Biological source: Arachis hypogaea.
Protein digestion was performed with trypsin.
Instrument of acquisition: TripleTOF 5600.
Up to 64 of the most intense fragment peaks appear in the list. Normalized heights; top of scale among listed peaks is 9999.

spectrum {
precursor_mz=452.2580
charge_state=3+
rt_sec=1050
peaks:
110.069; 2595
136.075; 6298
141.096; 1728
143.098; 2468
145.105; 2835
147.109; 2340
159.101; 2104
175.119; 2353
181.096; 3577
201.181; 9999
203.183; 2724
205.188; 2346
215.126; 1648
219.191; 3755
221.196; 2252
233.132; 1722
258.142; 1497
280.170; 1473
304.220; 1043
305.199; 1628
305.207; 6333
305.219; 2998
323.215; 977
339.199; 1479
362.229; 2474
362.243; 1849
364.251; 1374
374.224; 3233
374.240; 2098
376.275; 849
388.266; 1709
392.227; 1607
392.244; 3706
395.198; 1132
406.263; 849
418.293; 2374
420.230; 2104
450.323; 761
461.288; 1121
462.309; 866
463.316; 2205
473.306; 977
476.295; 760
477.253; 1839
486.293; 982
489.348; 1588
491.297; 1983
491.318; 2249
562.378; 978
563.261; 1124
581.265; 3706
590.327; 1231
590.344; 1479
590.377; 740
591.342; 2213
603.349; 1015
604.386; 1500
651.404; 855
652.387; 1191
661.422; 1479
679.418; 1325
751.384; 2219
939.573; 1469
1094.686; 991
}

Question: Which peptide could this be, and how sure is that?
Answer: (+304.21)-SVLGIEGGYR - 0.99

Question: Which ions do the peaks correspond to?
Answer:
mz,ion
136.075,imm(Y)
175.119,y1
364.251,a1
392.244,b1
395.198,y3
463.316,a2
473.306,b2-H2O
491.318,b2
563.261,y5-H2O
581.265,y5
604.386,b3
661.422,b4
751.384,y7

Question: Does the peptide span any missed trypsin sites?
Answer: None.